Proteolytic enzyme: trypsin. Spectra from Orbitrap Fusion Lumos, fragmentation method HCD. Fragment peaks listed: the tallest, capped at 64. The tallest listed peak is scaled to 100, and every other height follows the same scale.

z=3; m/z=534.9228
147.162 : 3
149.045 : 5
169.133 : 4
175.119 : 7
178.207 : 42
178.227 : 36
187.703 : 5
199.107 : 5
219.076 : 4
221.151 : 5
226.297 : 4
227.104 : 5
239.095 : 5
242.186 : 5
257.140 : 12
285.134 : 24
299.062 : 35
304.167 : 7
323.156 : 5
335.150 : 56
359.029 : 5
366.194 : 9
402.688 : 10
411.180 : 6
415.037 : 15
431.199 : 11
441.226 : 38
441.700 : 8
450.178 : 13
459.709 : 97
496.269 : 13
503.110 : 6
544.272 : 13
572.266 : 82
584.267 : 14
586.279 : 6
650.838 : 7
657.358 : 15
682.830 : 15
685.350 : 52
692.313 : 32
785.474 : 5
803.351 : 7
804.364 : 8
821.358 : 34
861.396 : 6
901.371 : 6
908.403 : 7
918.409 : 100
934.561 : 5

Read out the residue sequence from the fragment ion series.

The precursor is at m/z 534.9228, its charge is 3+, and its neutral mass is 1601.747 Da.

For the y series, read from the C-terminus and start from water plus a proton (19.018):
y1 175.119: +156.101 = R
y2 335.150: +160.031 = C(+57.02)
y3 450.178: +115.028 = D
y 692.313: +242.135 = possibly E + L/I, or K + N
y 821.358: +129.045 = E
y 918.409: +97.051 = P
How far from the last y ion to MH+? 684.34 = an unresolved gap

The b ladder begins at 1.007 (a proton) and is read from the N-terminus:
b2 285.134: +284.127 = possibly F + H
b 441.226: +156.092 = possibly R, or G + V
b 572.266: +131.040 = M
b 685.350: +113.084 = L/I

That gives (284.127 Da)(156.092 Da)MLPE(242.135 Da)DC(+57.02)R; these steps do not settle the rest. L is written for L/I.

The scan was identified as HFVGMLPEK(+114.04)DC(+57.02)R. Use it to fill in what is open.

The gap of 284.127 is HF, calculated 284.127.
The gap of 156.092 is VG, calculated 156.090.
The gap of 242.135 is K(+114.04), calculated 242.138.
Calculated mass 1601.744 Da; observed 1601.747 Da.

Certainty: 0.99
What each peak is: 918.41 is y6, 459.71 is y6^2, 572.27 is b5, 335.15 is y2, 685.35 is b6, 441.23 is b4, 821.36 is y5, 692.31 is y4, 285.13 is b2, 657.36 is a6, 584.27 is int(PEK(+114.04)D), 450.18 is y3, 544.27 is a5, 257.14 is a2, 366.19 is b3-H2O, 803.35 is y5-H2O, 175.12 is y1, 304.17 is int(FVG), 411.18 is y5^2, 199.11 is int(PE-CO), 227.10 is int(PE)